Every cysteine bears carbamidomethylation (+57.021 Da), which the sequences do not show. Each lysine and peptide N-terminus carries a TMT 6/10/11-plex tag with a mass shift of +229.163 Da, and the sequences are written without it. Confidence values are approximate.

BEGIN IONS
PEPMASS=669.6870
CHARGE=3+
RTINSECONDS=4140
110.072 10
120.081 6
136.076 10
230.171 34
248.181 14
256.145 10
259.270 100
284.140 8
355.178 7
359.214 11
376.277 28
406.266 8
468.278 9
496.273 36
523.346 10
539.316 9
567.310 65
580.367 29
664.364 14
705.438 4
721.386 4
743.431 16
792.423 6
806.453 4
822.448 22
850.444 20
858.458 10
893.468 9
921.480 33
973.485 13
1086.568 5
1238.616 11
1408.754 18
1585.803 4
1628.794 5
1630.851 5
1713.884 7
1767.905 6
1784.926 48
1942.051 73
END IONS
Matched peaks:
y1 +K: 376.277
y2 +F: 523.346
y3 +G: 580.367
y4 +Y: 743.431
y5 +D: 858.458
y6 +D: 973.485
y7 +L: 1086.568
b1 +E: 359.214
b2 +H: 496.273
b3 +A: 567.310
b4 +P: 664.364
b5 +W: 850.444
b6 +A: 921.480
a2: 468.278
a3: 539.316
a5: 822.448
int. PW-CO: 256.145
int. PW: 284.140
int. APW: 355.178
imm. H: 110.072
imm. F: 120.081
imm. Y: 136.076
whole tag: 230.171
Assignment: EHAPWALDDYGFK
Est. probability: 0.99
PTMs: only the fixed ones; Formula: C89[13C]8H137N19[15N]2O25; Calculated mass: 2006.0304 Da; Backbone bonds with an ion: 12 of 12; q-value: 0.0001; Organism: Bacillus subtilis; Neutral mass: 2006.039 Da; Order not shown by the fragments: none

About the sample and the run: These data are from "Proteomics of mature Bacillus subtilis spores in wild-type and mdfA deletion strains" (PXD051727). Species sampled: Bacillus subtilis PY79. Conditions of this sample: strain: PY79; material: mature spores; extract: high pH reversed-phase peptide fraction; fraction: 4. Peptides were produced with trypsin as the protease. Instrument of acquisition: Orbitrap Fusion.